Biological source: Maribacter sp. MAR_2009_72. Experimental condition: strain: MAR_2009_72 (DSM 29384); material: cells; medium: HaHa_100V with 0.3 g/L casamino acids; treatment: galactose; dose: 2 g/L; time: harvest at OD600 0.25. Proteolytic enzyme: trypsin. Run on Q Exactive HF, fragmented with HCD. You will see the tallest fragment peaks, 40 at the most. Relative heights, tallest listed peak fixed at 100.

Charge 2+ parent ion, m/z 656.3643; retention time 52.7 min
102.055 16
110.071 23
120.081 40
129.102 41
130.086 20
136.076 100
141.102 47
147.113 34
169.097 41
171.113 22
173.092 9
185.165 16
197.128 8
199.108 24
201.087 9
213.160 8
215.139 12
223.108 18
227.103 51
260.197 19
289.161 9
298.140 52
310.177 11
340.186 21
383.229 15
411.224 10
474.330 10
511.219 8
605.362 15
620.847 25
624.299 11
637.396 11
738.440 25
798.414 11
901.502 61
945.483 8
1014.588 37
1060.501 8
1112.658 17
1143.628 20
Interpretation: APEIYTYTIIK (0.99)
Modifications: none; Formula: C63H98N12O18; Calculated monoisotopic mass: 1310.7122 Da; Share of listed intensity explained: 74%; Observed mass: 1310.714 Da; Residues the ladder does not order: T8-I9
Fragment ions:
102.055 → immonium E
129.102 → y1-H2O
130.086 → y1-NH3
136.076 → immonium Y
141.102 → a2
147.113 → y1
169.097 → b2
197.128 → internal TI-H2O
199.108 → internal PE-CO
215.139 → internal TI
227.103 → internal PE
260.197 → y2
298.140 → b3
340.186 → internal PEI
383.229 → a4
411.224 → b4
474.330 → y4
620.847 → y10(2+)
637.396 → y5
738.440 → y6
901.502 → y7
1014.588 → y8
1143.628 → y9